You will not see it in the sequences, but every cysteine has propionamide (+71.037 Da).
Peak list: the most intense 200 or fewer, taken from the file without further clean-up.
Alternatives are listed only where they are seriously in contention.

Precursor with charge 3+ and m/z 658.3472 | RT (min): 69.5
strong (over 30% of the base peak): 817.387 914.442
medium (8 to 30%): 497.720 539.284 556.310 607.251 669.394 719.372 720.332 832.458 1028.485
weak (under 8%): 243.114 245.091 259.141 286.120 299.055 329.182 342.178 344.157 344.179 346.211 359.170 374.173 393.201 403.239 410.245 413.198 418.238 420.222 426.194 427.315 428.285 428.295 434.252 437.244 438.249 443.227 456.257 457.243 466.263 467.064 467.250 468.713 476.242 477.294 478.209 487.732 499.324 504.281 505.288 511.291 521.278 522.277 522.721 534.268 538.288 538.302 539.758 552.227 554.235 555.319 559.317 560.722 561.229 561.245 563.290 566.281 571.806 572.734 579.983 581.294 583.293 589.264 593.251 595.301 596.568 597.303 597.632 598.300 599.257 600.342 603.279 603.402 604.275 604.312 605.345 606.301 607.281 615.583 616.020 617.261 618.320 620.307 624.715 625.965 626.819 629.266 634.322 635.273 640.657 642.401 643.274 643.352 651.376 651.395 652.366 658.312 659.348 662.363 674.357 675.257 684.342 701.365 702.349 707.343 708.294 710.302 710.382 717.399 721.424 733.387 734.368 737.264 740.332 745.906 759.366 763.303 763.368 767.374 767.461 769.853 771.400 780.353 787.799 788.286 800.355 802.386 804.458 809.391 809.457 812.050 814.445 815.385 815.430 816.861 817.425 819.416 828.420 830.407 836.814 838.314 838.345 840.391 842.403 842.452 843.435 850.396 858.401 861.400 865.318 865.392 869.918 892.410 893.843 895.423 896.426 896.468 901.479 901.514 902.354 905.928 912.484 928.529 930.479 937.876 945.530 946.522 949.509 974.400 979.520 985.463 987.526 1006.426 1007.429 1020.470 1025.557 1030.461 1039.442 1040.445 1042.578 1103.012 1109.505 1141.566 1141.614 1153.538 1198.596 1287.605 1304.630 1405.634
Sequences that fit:
* ITNQVIYLNPPIEECR 0.99
Intensity explained: 49%
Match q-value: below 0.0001
Organism: Homo sapiens
Order taken from the database: T2-N3, E14-R16
Fragment annotation:
329.182: b3
342.178: NQV internal
344.157: TNQ internal
437.244: PPIE internal
443.227: TNQV internal
457.243: b4
478.209: y3
504.281: QVIY internal
538.302: b5-H2O
539.284: b5-NH3
556.310: b5
566.281: PPIEE internal
607.251: y4
643.274: PIEEC internal
651.376: b6-H2O
652.366: b6-NH3
669.394: b6
720.332: y5
740.332: PPIEEC internal
800.355: y6-NH3
804.458: a7
814.445: b7-H2O
815.430: b7-NH3
817.387: y6
832.458: b7
896.426: y7-H2O
914.442: y7
930.479: y15^2
1028.485: y8
1141.566: y9
1287.605: y10-NH3
1304.630: y10

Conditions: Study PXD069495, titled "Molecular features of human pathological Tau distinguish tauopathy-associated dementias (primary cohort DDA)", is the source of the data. Species of origin: Homo sapiens. Experimental condition: material: cerebral cortex; clinical group: Alzheimer disease; extract: sarkosyl-insoluble fraction. The digest was prepared with trypsin. What were the spectra measured on? timsTOF Pro.